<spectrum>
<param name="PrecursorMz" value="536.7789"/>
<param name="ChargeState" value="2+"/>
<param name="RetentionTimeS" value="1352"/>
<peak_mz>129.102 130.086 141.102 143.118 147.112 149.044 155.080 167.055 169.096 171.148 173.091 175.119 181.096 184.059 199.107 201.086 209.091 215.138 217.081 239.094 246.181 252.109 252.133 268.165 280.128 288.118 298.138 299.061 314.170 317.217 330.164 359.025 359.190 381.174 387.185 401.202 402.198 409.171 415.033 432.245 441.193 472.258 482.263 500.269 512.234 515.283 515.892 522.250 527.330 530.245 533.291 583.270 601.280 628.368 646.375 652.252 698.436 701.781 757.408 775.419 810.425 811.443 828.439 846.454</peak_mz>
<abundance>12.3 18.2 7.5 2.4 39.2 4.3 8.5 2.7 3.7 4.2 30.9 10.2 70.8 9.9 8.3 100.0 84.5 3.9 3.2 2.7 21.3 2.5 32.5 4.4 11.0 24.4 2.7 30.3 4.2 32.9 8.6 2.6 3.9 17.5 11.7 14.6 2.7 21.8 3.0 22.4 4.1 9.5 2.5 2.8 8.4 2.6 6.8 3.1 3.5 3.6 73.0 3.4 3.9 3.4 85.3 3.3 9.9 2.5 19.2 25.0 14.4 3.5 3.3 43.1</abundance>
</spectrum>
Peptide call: EPAELTDAVK
Probability correct: 0.99
Modifications: none; Formula: C46H77N11O18; Calculated monoisotopic mass: 1071.5448 Da; Precursor error: -1.5 ppm; Share of listed intensity explained: 72%; Cleavages seen: 9 of 9; Protein: Prostate-specific antigen (KLK3, P07288); Residues: 128-137; Measured neutral mass: 1071.543 Da
Fragment assignments:
m/z 129.102: y1-H2O
m/z 130.086: y1-NH3
m/z 141.102: internal PA-CO
m/z 147.112: y1
m/z 169.096: internal PA
m/z 173.091: internal AE-CO
m/z 199.107: a2
m/z 201.086: internal AE
m/z 209.091: b2-H2O
m/z 215.138: internal LT
m/z 217.081: internal TD
m/z 246.181: y2
m/z 280.128: b3-H2O
m/z 288.118: internal TDA
m/z 298.138: b3
m/z 314.170: internal AEL
m/z 317.217: y3
m/z 330.164: internal LTD
m/z 387.185: internal TDAV
m/z 401.202: internal LTDA
m/z 409.171: b4-H2O
m/z 432.245: y4
m/z 472.258: y9++
m/z 515.283: y5-H2O
m/z 522.250: b5-H2O
m/z 533.291: y5
m/z 628.368: y6-H2O
m/z 646.375: y6
m/z 757.408: y7-H2O
m/z 775.419: y7
m/z 828.439: y8-H2O
m/z 846.454: y8

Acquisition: Organism: Homo sapiens. Urine ultrafiltration separating proteins (retentate, digested) from endogenous peptides (filtrate); each fractionated into pooled fractions (3-5, 6, 7-9); LC-MS/MS on Q Exactive, duplicate injections. Recorded for this sample: material: urine; clinical group: healthy; extract: protein fraction (ultrafiltration retentate, digested); fraction: fraction 3-5; method: LC-MS/MS, Q Exactive. How were the ions fragmented? By HCD.